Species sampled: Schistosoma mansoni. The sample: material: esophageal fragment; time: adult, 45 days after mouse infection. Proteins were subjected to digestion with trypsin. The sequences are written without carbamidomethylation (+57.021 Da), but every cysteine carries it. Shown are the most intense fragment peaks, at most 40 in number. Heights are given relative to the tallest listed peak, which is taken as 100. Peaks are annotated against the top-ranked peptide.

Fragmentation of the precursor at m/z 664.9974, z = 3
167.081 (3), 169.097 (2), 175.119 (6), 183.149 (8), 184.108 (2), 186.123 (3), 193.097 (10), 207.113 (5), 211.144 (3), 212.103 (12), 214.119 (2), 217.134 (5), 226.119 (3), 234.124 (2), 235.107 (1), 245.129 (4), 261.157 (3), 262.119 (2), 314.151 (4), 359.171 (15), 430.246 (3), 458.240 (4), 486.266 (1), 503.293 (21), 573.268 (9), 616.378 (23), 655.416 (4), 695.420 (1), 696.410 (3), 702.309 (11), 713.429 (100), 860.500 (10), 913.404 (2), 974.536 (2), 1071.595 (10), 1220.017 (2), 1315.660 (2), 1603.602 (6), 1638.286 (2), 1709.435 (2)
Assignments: 175.12 = y1 | 503.29 = y4 | 616.38 = y5 | 713.43 = y6 | 860.50 = y7 | 974.54 = y8 | 1071.60 = y9 | 1315.66 = y11 | 486.27 = y4-17 | 695.42 = y6-18 | 696.41 = y6-17 | 193.10 = a2 | 183.15 = PL-28 internal | 184.11 = PN-28 internal | 186.12 = NV-28 internal | 211.14 = PL internal | 212.10 = PN internal | 214.12 = NV internal | 217.13 = PF-28 internal | 234.12 = FN-28 internal | 245.13 = PF internal | 262.12 = FN internal | 359.17 = PFN internal | 458.24 = PFNV internal | 573.27 = PFNVD internal | 702.31 = PFNVDE internal
Likeliest peptide: GYPFNVDEPNFPLTNLR
Assignment confidence: 99%
Mass error: -1.9 ppm
Intensity explained: 87%
Bonds covered: 8 of 16
Observed mass: 1991.970 Da